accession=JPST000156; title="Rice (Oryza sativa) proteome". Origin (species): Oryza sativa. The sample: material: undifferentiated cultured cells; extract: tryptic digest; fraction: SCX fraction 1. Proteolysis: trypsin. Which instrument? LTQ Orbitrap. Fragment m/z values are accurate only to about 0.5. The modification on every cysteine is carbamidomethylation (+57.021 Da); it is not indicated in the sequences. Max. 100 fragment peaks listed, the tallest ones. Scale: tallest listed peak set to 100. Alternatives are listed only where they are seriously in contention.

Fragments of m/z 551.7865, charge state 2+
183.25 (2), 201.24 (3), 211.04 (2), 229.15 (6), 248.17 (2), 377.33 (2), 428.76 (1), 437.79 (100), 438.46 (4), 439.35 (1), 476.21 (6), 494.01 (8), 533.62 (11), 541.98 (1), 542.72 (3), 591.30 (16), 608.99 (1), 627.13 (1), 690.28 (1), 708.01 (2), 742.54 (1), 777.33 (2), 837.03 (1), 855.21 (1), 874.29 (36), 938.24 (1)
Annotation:
m/z 248.17: y2
m/z 377.33: y3
m/z 476.21: y4
m/z 591.30: y5
m/z 874.29: y8
m/z 437.79: y8++
m/z 229.15: b2
m/z 494.01: b5-H2O
m/z 201.24: a2
m/z 542.72: prec-H2O++
Call: EVPSVDVETK (0.99)
PTMs: none
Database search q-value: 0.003
Measured neutral mass: 1101.558 Da